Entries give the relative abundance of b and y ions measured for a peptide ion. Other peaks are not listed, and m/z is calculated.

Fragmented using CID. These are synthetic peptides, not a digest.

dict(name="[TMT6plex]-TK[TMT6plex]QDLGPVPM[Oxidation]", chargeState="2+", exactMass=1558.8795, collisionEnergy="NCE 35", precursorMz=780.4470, mass=np.array([263.106, 459.227, 516.249, 522.826, 551.337, 599.863, 615.342, 629.333, 649.398, 688.476, 697.924, 816.534, 931.561, 1044.645, 1101.667, 1297.788]), y=np.array([147, 11, 63, 11, 42, 53, 42, 42, 1000, 21, 63, 11, 158, 63, 53, 337]), ion=["y2", "y4", "y5", "b5 2+", "b6 2+", "b7 2+", "y9 2+", "y6", "b8 2+", "b2", "b9 2+", "b3", "b4", "b5", "b6", "b8"])

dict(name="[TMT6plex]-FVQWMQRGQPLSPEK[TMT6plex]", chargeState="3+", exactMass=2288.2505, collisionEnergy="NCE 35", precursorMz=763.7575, mass=np.array([345.205, 376.276, 377.239, 450.274, 476.307, 505.318, 602.371, 603.326, 604.366, 620.864, 631.837, 684.893, 689.403, 695.866, 744.393, 750.414, 790.445, 800.935, 802.487, 843.453, 844.451, 892.977, 899.540, 907.483, 921.485, 957.017, 1027.599, 1049.544, 1084.620, 1205.645, 1262.667, 1368.780, 1390.725, 1600.862, 1687.894]), y=np.array([36, 464, 250, 36, 179, 89, 643, 375, 303, 71, 107, 125, 447, 322, 750, 125, 161, 393, 107, 339, 554, 36, 679, 464, 196, 1000, 54, 161, 143, 18, 18, 54, 125, 36, 36]), ion=["y4 2+", "y1", "b1", "y6 2+", "b2", "y2", "y3", "b7 2+", "b3", "y9 2+", "b8 2+", "y10 2+", "y4", "b9 2+", "b10 2+", "y11 2+", "b4", "b11 2+", "y5", "y12 2+", "b12 2+", "b13 2+", "y6", "y13 2+", "b5", "y14 2+", "y7", "b6", "y8", "b7", "b8", "y10", "b9", "b11", "b12"])

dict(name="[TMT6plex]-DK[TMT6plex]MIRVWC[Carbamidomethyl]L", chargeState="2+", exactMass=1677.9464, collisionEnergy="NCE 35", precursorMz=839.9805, mass=np.array([292.133, 345.197, 367.194, 423.736, 473.793, 478.212, 489.257, 551.844, 577.280, 601.378, 667.886, 694.418, 702.455, 733.381, 774.433, 833.496, 846.465, 946.580, 977.506, 1102.681, 1201.749, 1334.764, 1387.828]), y=np.array([21, 189, 21, 168, 32, 84, 11, 242, 84, 116, 1000, 211, 95, 105, 442, 11, 32, 42, 42, 32, 32, 105, 21]), ion=["y2", "b1", "y5 2+", "y6 2+", "b4 2+", "y3", "y7 2+", "b5 2+", "y4", "b6 2+", "y8 2+", "b7 2+", "b2", "y5", "b8 2+", "b3", "y6", "b4", "y7", "b5", "b6", "y8", "b7"])

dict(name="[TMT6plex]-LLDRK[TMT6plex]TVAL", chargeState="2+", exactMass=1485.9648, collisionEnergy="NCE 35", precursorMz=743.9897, mass=np.array([343.254, 403.255, 456.338, 458.811, 516.324, 542.866, 571.365, 572.866, 593.390, 642.924, 678.442, 727.466, 760.513, 916.614, 1031.641, 1084.724, 1144.725]), y=np.array([170, 10, 70, 990, 30, 150, 1000, 220, 190, 730, 820, 90, 140, 710, 80, 10, 170]), ion=["b1", "y4", "b2", "y6 2+", "y7 2+", "b5 2+", "b3", "y8 2+", "b6 2+", "b7 2+", "b8 2+", "b4", "y5", "y6", "y7", "b5", "y8"])

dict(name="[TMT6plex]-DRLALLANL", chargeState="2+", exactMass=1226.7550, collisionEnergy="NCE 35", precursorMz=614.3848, mass=np.array([246.145, 317.182, 343.213, 345.197, 399.755, 430.266, 442.290, 456.297, 491.816, 501.298, 543.350, 548.837, 685.419, 798.503, 883.572, 911.588, 982.625]), y=np.array([20, 10, 40, 370, 90, 10, 110, 180, 120, 260, 50, 1000, 20, 30, 420, 40, 70]), ion=["y2", "y3", "b4 2+", "b1", "b5 2+", "y4", "y8 2+", "b6 2+", "b7 2+", "b2", "y5", "b8 2+", "b4", "b5", "y8", "b6", "b7"])

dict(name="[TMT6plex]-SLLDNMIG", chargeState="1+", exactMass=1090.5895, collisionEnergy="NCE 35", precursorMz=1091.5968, mass=np.array([317.202, 430.286, 543.370, 658.397, 772.440, 775.402, 903.481, 1016.565]), y=np.array([20, 90, 130, 840, 370, 10, 940, 1000]), ion=["b1", "b2", "b3", "b4", "b5", "y7", "b6", "b7"])

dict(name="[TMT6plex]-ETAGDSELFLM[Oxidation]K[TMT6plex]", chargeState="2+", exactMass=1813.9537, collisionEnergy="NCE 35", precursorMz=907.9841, mass=np.array([359.213, 376.276, 460.260, 513.299, 523.311, 531.298, 588.319, 636.395, 703.346, 783.464, 790.378, 896.548, 919.421, 1025.590, 1032.505, 1112.622, 1179.573, 1227.649, 1284.671, 1292.657, 1355.708, 1439.693, 1456.755]), y=np.array([110, 100, 110, 20, 90, 90, 30, 80, 1000, 110, 50, 70, 150, 30, 150, 600, 180, 30, 90, 180, 60, 40, 70]), ion=["b1", "y1", "b2", "y6 2+", "y2", "b3", "b4", "y3", "b5", "y4", "b6", "y5", "b7", "y6", "b8", "y7", "b9", "y8", "y9", "b10", "y10", "b11", "y11"])

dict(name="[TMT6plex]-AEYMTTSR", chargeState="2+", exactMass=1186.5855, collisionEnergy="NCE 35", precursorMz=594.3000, mass=np.array([175.119, 232.627, 262.151, 298.147, 301.207, 363.199, 430.250, 444.200, 464.246, 724.354, 758.350, 825.401, 887.393, 926.449, 1013.481]), y=np.array([300, 20, 70, 60, 250, 90, 1000, 120, 110, 620, 840, 520, 380, 290, 520]), ion=["y1", "y4 2+", "y2", "y5 2+", "b1", "y3", "b2", "y7 2+", "y4", "b4", "y6", "b5", "y7", "b6", "b7"])